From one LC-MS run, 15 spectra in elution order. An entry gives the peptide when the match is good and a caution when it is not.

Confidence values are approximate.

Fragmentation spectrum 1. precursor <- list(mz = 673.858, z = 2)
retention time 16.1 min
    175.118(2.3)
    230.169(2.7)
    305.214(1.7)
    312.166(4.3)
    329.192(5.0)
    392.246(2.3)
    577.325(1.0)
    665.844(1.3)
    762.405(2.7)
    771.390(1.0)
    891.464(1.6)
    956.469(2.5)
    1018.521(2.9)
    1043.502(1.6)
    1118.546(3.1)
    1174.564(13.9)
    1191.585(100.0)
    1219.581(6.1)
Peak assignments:
ion	m/z
y1 +R	175.118
y3 +PG	329.192
b1 +[+304.2071]-S	392.246
b3 +GQ	577.325
b5 +GQ	762.405
b7 +QQ	1018.521
y3-NH3	312.166
tag ion	305.214
Best hit: [+304.2071]-SGQGQQQPGR
Confidence in the match: very likely, 90%
Other candidates: none
Elemental formula: C48[13C]7H92N18[15N]2O19
Theoretical neutral mass: 1345.7023 Da
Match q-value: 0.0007
Termini: one end was not made by the enzyme

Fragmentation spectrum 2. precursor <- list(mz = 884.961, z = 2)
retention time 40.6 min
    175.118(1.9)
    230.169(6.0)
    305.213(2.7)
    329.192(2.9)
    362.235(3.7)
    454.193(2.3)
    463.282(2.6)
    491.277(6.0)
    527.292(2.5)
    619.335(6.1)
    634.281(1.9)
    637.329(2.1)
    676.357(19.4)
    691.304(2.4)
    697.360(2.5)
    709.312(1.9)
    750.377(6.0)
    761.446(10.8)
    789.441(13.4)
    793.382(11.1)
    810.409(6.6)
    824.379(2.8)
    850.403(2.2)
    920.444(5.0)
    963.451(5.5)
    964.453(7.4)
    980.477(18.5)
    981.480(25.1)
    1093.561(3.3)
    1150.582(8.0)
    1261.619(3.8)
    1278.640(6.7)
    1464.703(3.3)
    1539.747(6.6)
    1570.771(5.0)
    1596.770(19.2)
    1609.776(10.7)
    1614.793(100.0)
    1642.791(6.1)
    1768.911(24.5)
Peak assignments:
ion	m/z
y1 +R	175.118
y3 +GP	329.192
y5 +PT	527.292
y7 +P[+15.9949]G	697.360
y8 +P[+15.9949]	810.409
y10 +P[+15.9949]G	980.477
y11 +I	1093.561
y12 +G	1150.582
y13 +Q	1278.640
b1 +[+304.2071]-G	362.235
b2 +E	491.277
b3 +Q	619.335
b4 +G	676.357
b5 +I	789.441
y8-NH3	793.382
y9-NH3	850.403
y10-NH3	963.451
y13-NH3	1261.619
a2	463.282
a5	761.446
precursor	1768.911
int(P[+15.9949]GP[+15.9949]P[+15.9949]G)	454.193
tag ion	305.213
Best hit: [+304.2071]-GEQGIP[+15.9949]GP[+15.9949]P[+15.9949]GPTGPR
Confidence in the match: likely, 75%
Other candidates: none

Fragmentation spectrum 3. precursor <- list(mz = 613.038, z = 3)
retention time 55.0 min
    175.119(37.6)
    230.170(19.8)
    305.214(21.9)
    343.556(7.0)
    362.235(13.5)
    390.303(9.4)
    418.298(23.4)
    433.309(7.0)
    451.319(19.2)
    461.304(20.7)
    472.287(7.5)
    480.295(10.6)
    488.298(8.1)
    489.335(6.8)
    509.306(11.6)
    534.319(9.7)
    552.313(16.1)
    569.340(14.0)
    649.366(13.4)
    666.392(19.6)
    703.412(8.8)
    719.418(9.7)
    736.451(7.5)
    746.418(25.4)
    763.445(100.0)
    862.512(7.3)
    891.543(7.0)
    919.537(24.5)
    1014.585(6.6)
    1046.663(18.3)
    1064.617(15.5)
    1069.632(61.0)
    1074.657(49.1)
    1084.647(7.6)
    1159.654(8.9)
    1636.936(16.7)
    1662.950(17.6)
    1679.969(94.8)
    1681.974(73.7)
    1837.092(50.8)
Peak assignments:
ion	m/z
y1 +R	175.119
y4 +PTV	472.287
y5 +P	569.340
y6 +P	666.392
y7 +P	763.445
y8 +V	862.512
y9 +G	919.537
b1 +[+304.2071]-G	362.235
b3 +AT	534.319
b7++	488.298
b8 +V	1074.657
y5-NH3	552.313
y6-NH3	649.366
y7-NH3	746.418
a8	1046.663
precursor	1837.092
tag ion	305.214
Best hit: [+304.2071]-GATVTR[+28.0313]GVPPPPTVR
Confidence in the match: likely, 65%
Other candidates: none

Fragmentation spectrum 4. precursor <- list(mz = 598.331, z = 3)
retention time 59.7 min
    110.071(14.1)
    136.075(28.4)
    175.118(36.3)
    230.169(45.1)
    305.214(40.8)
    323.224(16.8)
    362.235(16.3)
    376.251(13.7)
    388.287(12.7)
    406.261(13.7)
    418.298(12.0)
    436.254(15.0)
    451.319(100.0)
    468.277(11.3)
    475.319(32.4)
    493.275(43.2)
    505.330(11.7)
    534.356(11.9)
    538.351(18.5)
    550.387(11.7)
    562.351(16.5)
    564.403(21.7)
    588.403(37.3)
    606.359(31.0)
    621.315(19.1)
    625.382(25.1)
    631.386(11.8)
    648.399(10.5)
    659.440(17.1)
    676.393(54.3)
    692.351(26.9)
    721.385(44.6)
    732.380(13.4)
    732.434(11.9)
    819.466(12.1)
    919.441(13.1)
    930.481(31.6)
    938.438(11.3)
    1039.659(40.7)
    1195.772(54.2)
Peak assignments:
ion	m/z
y1 +R	175.118
y6	732.380
y8 +PT	930.481
b1 +[+304.2071]-T	406.261
b2 +V	505.330
b3 +G	562.351
b4 +N	676.393
a3	534.356
a4	648.399
tag ion	305.214
Best hit: [+304.2071]-TVGNVSPTAQMVQR via the M+1 peak
Confidence in the match: very likely, 90%
Other candidates: none
Elemental formula: C69[13C]7H131N21[15N]2O24S
Theoretical neutral mass: 1790.9634 Da
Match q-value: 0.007

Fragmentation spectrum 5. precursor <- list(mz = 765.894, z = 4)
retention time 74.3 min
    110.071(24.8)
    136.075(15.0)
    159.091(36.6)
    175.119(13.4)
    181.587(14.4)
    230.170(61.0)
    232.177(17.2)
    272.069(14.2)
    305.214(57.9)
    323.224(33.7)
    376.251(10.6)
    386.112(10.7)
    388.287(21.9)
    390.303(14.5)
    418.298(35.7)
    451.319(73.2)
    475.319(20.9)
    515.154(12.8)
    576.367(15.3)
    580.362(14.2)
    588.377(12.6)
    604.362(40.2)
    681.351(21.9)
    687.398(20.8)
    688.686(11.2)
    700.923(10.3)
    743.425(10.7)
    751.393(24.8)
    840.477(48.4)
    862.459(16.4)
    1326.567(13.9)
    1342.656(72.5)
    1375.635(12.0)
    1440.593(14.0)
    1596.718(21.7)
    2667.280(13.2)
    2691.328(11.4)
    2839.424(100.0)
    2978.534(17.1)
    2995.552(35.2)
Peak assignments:
ion	m/z
y1 +K[+304.2071]	451.319
y2 +E	580.362
y3 +Y	743.425
y4 +P	840.477
y6++ +K[+304.2071]Q	700.923
y9++ +AD[+21.9819]D	862.459
b1 +[+304.2071]-L	418.298
b2 +G	475.319
b3 +E	604.362
b4 +M[+15.9949]	751.393
b4-CH4SO	687.398
b12-CH4SO	1596.718
a1	390.303
a3	576.367
imm. Y	136.075
imm. W	159.091
tag ion	305.214
Best hit: [+304.2071]-LGEM[+15.9949]WNNTAADDK[+304.2071]QPYEK[+304.2071] with a sodium ion in place of a proton (+21.982 Da) (unlocalised)
Confidence in the match: very likely, 90%
Other candidates: none

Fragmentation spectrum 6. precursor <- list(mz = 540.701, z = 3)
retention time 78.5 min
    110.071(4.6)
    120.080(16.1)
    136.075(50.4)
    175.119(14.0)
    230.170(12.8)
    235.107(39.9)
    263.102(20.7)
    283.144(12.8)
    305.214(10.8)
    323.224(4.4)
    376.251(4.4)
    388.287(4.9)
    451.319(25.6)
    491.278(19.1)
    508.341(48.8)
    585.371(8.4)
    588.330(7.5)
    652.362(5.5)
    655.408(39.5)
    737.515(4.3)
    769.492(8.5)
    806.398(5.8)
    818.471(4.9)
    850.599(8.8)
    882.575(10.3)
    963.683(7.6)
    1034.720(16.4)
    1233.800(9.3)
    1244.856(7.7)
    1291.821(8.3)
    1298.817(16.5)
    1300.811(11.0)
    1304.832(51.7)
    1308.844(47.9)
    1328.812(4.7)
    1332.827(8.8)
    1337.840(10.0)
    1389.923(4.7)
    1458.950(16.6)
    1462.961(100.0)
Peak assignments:
ion	m/z
y1 +R	175.119
y5	585.371
y7 +IA	769.492
y8 +I	882.575
b1 +[+304.2071]-K[+304.2071]	737.515
b2 +I	850.599
b3 +I	963.683
b4 +A	1034.720
b6 +PL	1244.856
tag ion	305.214
Best hit: [+304.2071]-K[+304.2071]IIAPLVTR via the M+1 peak
Confidence in the match: very likely, 90%
Other candidates: none
Elemental formula: C63[13C]14H137N15[15N]4O17
Theoretical neutral mass: 1618.0791 Da
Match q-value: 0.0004

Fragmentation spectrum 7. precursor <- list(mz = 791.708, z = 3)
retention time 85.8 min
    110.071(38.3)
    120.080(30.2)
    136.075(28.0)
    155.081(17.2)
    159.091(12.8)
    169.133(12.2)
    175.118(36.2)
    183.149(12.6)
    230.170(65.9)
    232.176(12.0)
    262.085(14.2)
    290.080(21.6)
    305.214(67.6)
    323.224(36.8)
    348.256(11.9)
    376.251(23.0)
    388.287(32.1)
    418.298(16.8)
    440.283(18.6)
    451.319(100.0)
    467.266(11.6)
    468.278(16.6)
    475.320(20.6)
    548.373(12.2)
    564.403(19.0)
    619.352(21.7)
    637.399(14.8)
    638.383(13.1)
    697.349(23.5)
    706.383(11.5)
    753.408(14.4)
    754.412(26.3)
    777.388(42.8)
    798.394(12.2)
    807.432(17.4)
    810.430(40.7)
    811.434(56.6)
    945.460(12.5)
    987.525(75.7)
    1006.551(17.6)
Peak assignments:
ion	m/z
y1 +R	175.118
y7	777.388
y9 +PL	987.525
b1 +[+304.2071]-A	376.251
b3 +WG	619.352
b4 +S	706.383
b5 +T	807.432
a1	348.256
imm. F	120.080
imm. W	159.091
tag ion	305.214
Best hit: [+304.2071]-AWGSTC[+57.0215]EQC[+57.0215]PLPGTEAFR via the M+2 peak
Confidence in the match: likely, 70%
Other candidates: [+304.2071]-AWGSTC[+57.0215]EQ[+0.9840]C[+57.0215]PLPGTEAFR via the M+1 peak [long shot, 10%]
The 1 Da shift has two readings: isotope or deamidation.

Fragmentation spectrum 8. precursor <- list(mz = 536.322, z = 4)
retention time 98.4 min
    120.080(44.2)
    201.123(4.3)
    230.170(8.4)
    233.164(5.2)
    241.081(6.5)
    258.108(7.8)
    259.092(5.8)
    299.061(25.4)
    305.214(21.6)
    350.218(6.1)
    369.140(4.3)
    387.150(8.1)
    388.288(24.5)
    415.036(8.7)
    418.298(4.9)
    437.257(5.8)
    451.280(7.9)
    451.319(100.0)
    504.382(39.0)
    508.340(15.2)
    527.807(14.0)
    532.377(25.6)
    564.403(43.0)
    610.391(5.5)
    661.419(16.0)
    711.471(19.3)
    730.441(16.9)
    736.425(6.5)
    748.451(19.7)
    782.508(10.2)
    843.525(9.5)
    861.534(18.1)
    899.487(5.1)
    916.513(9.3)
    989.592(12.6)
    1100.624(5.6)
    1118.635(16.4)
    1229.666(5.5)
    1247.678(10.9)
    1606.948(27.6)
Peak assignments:
ion	m/z
y1 +K[+304.2071]	451.319
y2 +L	564.403
y3 +F	711.471
y4 +A	782.508
b2 +K[+304.2071]V	532.377
b3 +E	661.419
b4 +S	748.451
b5 +L	861.534
b6 +Q	989.592
b7 +E	1118.635
b8 +E	1247.678
b4-H2O	730.441
b5-H2O	843.525
b7-H2O	1100.624
b8-H2O	1229.666
a2	504.382
int(SL)	201.123
int(EE-H2O)	241.081
int(QE)	258.108
int(EE)	259.092
int(QEE-H2O)	369.140
int(QEE)	387.150
imm. F	120.080
tag ion	305.214
Best hit: K[+304.2071]VESLQEEIAFLK[+304.2071]
Confidence in the match: very likely, 95%
Other candidates: [+304.2071]-KVESLQEEIAFLK[+304.2071] [long shot, 5%]
The doubt is over which residue is modified.
Elemental formula: C86[13C]14H166N18[15N]4O28
Theoretical neutral mass: 2141.2593 Da
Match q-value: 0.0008

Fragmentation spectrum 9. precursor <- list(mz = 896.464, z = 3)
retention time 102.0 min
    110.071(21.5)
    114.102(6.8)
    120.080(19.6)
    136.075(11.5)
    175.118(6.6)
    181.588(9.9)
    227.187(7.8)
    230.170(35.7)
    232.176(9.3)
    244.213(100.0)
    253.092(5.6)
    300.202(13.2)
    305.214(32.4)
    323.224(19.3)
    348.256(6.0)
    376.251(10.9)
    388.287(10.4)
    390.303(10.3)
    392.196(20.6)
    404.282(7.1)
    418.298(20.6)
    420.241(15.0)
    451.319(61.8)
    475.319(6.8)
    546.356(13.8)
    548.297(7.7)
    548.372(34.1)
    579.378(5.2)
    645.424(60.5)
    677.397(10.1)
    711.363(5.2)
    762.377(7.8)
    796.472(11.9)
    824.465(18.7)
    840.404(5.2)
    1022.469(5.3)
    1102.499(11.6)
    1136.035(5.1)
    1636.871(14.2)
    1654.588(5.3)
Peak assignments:
ion	m/z
y1 +K[+304.2071]	451.319
y2 +P	548.372
y3 +P	645.424
b1 +[+304.2071]-L	418.298
b2 +Q	546.356
b3 +M	677.397
b4 +F	824.465
a1	390.303
a4	796.472
imm. H	110.071
imm. F	120.080
tag ion	305.214
Best hit: [+304.2071]-LQMFFANNHDQEFDPPK[+304.2071] via the M+1 peak
Confidence in the match: toss-up, 60%
Other candidates: [+304.2071]-LQMFFANN[+0.9840]HDQEFDPPK[+304.2071] [long shot, 5%]; [+304.2071]-LQMFFAN[+0.9840]NHDQEFDPPK[+304.2071] [long shot, 5%]
The 1 Da shift has two readings: isotope or deamidation.

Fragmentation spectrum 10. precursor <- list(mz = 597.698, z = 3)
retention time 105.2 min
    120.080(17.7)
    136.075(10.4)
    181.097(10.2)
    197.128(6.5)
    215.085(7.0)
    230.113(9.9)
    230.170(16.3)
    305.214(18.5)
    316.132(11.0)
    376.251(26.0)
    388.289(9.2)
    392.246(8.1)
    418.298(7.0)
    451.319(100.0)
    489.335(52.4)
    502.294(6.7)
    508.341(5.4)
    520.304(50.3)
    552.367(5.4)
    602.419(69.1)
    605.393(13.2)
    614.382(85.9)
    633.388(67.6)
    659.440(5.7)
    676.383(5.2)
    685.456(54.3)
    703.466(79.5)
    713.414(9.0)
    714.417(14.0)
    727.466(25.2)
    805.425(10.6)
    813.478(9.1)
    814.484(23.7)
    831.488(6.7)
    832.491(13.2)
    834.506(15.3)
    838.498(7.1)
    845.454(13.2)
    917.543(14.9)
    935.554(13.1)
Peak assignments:
ion	m/z
y1 +K[+304.2071]	451.319
y2 +Y	614.382
y3 +L	727.466
b1 +[+304.2071]-A	376.251
b2 +I	489.335
b3 +L	602.419
b4 +T	703.466
b5 +M	834.506
b6 +T	935.554
y4-NH3	838.498
b4-H2O	685.456
b6-H2O	917.543
int(TQ)	230.113
imm. Y	136.075
tag ion	305.214
Best hit: [+304.2071]-AILTMTQLYK[+304.2071] via the M+1 peak
Confidence in the match: near certain, 99%
Other candidates: none
Elemental formula: C70[13C]14H142N14[15N]4O21S
Theoretical neutral mass: 1789.0669 Da
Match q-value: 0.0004

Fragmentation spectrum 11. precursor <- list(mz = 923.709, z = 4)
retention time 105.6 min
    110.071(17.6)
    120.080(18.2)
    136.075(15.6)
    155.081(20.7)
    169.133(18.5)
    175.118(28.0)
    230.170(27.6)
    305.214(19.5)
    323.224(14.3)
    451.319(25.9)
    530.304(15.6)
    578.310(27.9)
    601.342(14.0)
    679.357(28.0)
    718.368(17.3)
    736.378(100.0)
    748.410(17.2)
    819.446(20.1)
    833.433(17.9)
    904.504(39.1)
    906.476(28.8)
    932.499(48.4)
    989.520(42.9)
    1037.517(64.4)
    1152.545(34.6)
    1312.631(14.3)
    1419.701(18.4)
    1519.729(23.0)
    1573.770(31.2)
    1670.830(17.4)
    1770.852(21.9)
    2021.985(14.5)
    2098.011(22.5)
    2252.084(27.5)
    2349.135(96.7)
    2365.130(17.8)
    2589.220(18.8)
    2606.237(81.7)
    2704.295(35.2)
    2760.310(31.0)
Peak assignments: nothing assigned
Best hit: unassigned

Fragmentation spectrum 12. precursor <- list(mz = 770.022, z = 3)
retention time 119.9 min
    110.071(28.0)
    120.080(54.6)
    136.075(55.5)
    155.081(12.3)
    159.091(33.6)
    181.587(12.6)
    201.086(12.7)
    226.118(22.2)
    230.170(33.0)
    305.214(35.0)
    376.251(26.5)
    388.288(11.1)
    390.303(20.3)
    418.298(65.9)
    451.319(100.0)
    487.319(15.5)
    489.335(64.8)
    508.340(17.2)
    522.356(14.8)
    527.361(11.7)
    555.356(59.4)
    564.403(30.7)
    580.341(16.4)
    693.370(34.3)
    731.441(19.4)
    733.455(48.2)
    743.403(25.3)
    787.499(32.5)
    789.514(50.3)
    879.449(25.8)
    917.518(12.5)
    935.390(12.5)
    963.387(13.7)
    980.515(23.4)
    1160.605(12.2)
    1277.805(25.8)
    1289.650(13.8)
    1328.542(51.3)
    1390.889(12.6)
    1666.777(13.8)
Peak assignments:
ion	m/z
y10	1328.542
b1 +[+304.2071]-I	418.298
b2 +H	555.356
b5 +YFD	980.515
b10	1666.777
y2-H2O	201.086
a1	390.303
a2	527.361
imm. H	110.071
imm. F	120.080
imm. Y	136.075
tag ion	305.214
Best hit: [+304.2071]-IHYFDPQYFEFEFEA and a sodium ion in place of a proton (+21.982 Da), position not fixed by the fragments
Confidence in the match: toss-up, 40%
Other candidates: none

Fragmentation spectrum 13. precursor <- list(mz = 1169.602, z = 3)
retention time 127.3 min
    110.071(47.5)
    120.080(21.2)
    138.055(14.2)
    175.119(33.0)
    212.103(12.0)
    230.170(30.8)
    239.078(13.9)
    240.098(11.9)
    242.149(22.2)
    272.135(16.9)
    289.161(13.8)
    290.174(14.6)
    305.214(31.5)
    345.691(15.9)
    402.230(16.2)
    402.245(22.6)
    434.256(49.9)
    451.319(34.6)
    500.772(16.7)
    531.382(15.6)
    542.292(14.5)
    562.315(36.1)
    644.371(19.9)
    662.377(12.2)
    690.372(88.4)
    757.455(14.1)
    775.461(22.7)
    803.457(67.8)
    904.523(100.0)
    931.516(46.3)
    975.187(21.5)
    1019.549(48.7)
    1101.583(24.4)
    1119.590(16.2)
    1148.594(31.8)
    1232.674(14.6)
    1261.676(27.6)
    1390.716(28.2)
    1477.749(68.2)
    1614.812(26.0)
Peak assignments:
ion	m/z
y1 +R	175.119
y2 +N	289.161
y3 +L	402.245
y5 +LE	644.371
y6 +L	757.455
y7 +F	904.523
y8 +D	1019.549
y9 +E	1148.594
y10 +I	1261.676
y11 +E	1390.716
y12 +S	1477.749
y13 +H	1614.812
b1 +[+304.2071]-E	434.256
b2 +Q	562.315
b3 +Q	690.372
b4 +L	803.457
b5 +Q	931.516
b7 +ST	1119.590
b8 +L	1232.674
y2-NH3	272.135
b7-H2O	1101.583
a3	662.377
a4	775.461
int(QL)	242.149
imm. H	110.071
imm. F	120.080
tag ion	305.214
Best hit: [+304.2071]-EQQLQSTLQQAQGFHSEIEDFLLELNR via the M+1 peak
Confidence in the match: near certain, 99%
Other candidates: none
Elemental formula: C147[13C]7H242N40[15N]2O51
Theoretical neutral mass: 3504.7810 Da
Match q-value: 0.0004

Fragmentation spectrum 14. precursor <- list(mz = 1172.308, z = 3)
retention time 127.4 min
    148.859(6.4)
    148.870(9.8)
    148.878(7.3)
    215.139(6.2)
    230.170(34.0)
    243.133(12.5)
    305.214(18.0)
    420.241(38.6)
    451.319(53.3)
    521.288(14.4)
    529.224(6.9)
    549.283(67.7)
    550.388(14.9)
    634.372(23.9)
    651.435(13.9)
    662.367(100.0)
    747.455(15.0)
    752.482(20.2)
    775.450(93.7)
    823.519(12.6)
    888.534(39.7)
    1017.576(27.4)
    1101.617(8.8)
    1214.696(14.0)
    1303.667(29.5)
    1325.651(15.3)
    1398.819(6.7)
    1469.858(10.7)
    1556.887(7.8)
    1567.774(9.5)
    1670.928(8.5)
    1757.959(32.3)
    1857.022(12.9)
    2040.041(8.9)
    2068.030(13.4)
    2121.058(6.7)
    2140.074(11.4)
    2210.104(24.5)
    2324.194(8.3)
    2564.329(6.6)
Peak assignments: nothing assigned
Best hit: unidentified

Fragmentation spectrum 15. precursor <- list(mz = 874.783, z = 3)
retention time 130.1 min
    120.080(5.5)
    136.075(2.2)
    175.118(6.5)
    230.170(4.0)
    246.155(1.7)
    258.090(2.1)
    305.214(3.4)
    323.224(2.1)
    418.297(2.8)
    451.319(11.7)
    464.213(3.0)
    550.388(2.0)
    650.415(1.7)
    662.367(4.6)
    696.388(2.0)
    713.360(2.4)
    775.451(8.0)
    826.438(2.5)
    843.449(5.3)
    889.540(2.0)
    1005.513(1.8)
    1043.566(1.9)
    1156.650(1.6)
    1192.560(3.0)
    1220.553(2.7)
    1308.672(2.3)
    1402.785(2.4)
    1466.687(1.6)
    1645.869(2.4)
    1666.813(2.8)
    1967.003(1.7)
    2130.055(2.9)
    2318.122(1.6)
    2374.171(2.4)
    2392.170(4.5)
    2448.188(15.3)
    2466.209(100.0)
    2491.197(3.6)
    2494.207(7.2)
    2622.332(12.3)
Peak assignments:
ion	m/z
y1 +R	175.118
y2 +A	246.155
y7	843.449
y9 +SL	1043.566
y10 +L	1156.650
y12 +VF	1402.785
y14 +NE	1645.869
y17 +GIE[+21.9819]	1967.003
y18 +Y	2130.055
b4	713.360
b5 +I	826.438
b8 +E[+21.9819]NE	1220.553
b10 +VF	1466.687
b12 +LS	1666.813
a8	1192.560
precursor	2622.332
imm. F	120.080
imm. Y	136.075
tag ion	305.214
Best hit: [+304.2071]-GMYGIENEVFLSLPC[+57.0215]ILNAR and a sodium ion in place of a proton (+21.982 Da), position not fixed by the fragments
Confidence in the match: very likely, 90%
Other candidates: none

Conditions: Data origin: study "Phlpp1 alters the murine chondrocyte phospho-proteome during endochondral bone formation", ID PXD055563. The sample material stems from Mus musculus. Conditions of this sample: material: chondrocytes; extract: total protein (unenriched); fraction: 03. Protease: trypsin. The instrument was Orbitrap Fusion Lumos.